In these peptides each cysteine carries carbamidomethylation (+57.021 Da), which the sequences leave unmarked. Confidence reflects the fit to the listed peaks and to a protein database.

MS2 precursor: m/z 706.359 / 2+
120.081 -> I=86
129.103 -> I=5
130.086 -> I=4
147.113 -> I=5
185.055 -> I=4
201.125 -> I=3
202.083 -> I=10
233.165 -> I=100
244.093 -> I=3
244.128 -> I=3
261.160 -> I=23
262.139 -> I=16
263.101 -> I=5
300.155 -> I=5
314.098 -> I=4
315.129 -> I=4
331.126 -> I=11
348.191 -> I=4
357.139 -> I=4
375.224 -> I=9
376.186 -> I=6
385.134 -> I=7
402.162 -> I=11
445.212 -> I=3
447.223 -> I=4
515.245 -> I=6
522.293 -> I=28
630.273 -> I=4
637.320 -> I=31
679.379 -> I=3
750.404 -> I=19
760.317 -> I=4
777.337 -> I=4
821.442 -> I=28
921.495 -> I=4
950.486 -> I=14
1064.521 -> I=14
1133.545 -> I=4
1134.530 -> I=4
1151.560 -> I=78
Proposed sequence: FISNEAIDFLDK [99%]
Theoretical neutral mass: 1410.7031 Da
Matched intensity: 92%
Bonds covered: 10 of 11
Protein: Casein kinase II subunit alpha (BJF96_g4369, A0A2J8C5T4)
Location: 285-296
Organism: Verticillium dahliae
Order taken from the database: F1-I2
Ions assigned: {"immonium F": 120.081, "y1-H2O": 129.103, "y1-NH3": 130.086, "y1": 147.113, "internal-IS": 201.125, "internal-SN": 202.083, "a2": 233.165, "internal-NE": 244.093, "y2-H2O": 244.128, "b2": 261.160, "y2": 262.139, "internal-DF": 263.101, "internal-AID": 300.155, "internal-NEA": 315.129, "internal-SNE": 331.126, "b3": 348.191, "y3": 375.224, "internal-IDF": 376.186, "internal-SNEA": 402.162, "b4-NH3": 445.212, "internal-AIDF": 447.223, "y4": 522.293, "y5": 637.320, "y6": 750.404, "y7": 821.442, "y8": 950.486, "y9": 1064.521, "b10-NH3": 1133.545, "y10-NH3": 1134.530, "y10": 1151.560}

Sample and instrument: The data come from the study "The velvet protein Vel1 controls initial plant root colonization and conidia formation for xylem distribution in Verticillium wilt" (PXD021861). Material from Verticillium dahliae JR2 was analysed. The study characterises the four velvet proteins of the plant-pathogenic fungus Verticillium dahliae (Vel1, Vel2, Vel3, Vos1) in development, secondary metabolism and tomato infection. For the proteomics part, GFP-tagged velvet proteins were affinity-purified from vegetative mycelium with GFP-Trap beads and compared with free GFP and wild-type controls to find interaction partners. The sample: strain: JR2; material: mycelium; medium: potato dextrose medium; time: 72 h growth; extract: GFP-Trap affinity pull-down. Protein digestion was performed with trypsin. The instrument was Q Exactive HF. Fragment peaks have been charge-reduced to 1+ wherever their charge could be determined.